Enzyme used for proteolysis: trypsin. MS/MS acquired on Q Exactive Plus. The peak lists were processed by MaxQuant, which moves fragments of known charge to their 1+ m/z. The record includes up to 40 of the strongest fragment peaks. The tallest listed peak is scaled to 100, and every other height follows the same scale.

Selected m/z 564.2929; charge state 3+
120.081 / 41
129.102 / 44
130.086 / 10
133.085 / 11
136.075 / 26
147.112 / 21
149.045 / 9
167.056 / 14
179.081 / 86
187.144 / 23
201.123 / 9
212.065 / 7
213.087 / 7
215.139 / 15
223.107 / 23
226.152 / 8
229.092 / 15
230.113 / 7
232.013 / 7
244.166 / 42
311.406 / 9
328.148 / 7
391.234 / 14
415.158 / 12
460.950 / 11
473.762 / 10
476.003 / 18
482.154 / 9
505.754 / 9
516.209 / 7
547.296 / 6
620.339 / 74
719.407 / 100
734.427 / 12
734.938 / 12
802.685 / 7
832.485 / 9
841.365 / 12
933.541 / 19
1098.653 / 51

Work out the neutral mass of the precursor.
By the relation M = (m/z − 1.00728) × 3, M is 1689.857 Da.

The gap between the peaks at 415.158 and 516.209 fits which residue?
Here the gap is 101.051, a match for threonine (T) with its residue mass of 101.048.

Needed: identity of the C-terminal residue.
Lysine [K].

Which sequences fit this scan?
NNGETLETIVTQFPK, 0.99

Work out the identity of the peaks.
147.112: y1 +K; 244.166: y2 +P; 391.234: y3 +F; 620.339: y5 +TQ; 719.407: y6 +V; 832.485: y7 +I; 933.541: y8 +T; 229.092: b2 +NN; 415.158: b4 +GE; 516.209: b5 +T; 129.102: y1-H2O; 130.086: y1-NH3; 226.152: y2-H2O; 212.065: b2-NH3; 841.365: b8-H2O; 187.144: internal-TL-CO; 201.123: internal-VT; 215.139: internal-TL; 230.113: internal-TQ; 120.081: Imm-F